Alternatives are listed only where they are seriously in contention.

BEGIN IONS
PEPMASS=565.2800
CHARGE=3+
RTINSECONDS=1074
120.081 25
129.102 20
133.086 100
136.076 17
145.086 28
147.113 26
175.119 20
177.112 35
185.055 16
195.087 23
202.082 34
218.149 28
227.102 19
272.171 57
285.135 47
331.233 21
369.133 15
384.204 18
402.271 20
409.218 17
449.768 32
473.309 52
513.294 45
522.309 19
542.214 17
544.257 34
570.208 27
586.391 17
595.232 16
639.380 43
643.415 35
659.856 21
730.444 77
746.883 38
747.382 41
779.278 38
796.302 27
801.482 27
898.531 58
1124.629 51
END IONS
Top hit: [Carbamyl]-SNMGHPEPASGLAALAK (prob. 99%)
Calculated mass: 1692.8254 Da | Matched intensity: 49% | Source protein: Fatty acid synthase (FASN, P49327) | Protein positions: 327-343 | Observed mass: 1692.818 Da | Order not fixed by the main ion series: S1-M3, G4-H5, P6-E7
Matched peaks: 129.102: y1-H2O, 147.113: y1, 195.087: GH internal, 218.149: y2, 227.102: PE internal, 331.233: y3, 402.271: y4, 449.768: y10 2+, 473.309: y5, 542.214: a5, 570.208: b5, 586.391: y6, 643.415: y7, 659.856: y14 2+, 730.444: y8, 779.278: b7-NH3, 796.302: b7, 801.482: y9, 898.531: y10, 1124.629: y12

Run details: Source organism: Homo sapiens. Experimental condition: run type: fraction series; strain: HEK293; material: cells; fraction: 14. The proteins had been digested by trypsin. Fragmented by HCD.